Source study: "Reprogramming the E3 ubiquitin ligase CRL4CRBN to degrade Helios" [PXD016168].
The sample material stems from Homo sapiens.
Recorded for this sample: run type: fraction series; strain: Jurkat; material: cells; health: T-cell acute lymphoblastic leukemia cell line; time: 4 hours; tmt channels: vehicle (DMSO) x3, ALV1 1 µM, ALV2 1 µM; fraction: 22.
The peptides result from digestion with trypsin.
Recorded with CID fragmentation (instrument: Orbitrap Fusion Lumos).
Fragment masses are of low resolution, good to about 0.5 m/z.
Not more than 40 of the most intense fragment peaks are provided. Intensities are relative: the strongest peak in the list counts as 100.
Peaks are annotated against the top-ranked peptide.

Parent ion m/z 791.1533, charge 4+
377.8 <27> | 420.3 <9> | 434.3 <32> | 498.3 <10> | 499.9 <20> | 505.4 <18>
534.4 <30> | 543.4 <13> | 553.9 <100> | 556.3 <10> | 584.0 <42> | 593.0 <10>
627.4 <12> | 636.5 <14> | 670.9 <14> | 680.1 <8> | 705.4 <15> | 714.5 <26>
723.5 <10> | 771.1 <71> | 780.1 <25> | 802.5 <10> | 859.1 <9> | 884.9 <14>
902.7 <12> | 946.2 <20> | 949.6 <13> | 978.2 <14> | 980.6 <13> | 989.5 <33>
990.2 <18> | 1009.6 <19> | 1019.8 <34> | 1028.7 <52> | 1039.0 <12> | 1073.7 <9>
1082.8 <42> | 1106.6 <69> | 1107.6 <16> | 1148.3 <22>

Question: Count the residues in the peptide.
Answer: The peptide is 27 residues long.

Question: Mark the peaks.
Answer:
ion	m/z
b5++	377.8
b6++	434.3
b2	498.3
b7++	499.9
y8++	505.4
b8++	543.4
y9++	553.9
y4	556.3
b9++	593.0
b10++	636.5
b11++	680.1
b12++	723.5
b13-H2O++	771.1
b13++	780.1
y14++	802.5
y15++	859.1
b15++	884.9
y16++	902.7
y17++	946.2
b16++	949.6
b17++	978.2
y18-H2O++ or b7-H2O	980.6
y18++	989.5
y8	1009.6
b18-H2O++	1019.8
b18++	1028.7
y19++	1039.0
y20-H2O++	1073.7
y20++	1082.8
y9	1106.6
y9 13C	1107.6
y21++	1148.3

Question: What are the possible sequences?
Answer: {"(tmt)-MHAGQLMSVSSSLPIEGTPPPQMPHFR": 0.99}

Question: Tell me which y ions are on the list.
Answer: y4, y8, y9, y14, y15, y16, y17, y18, y19, y20 and y21.

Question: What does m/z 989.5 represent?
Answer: The ion at m/z 989.5 is y18++, corresponding to the last 18 residues (SSSLPIEGTPPPQMPHFR), charge 2+.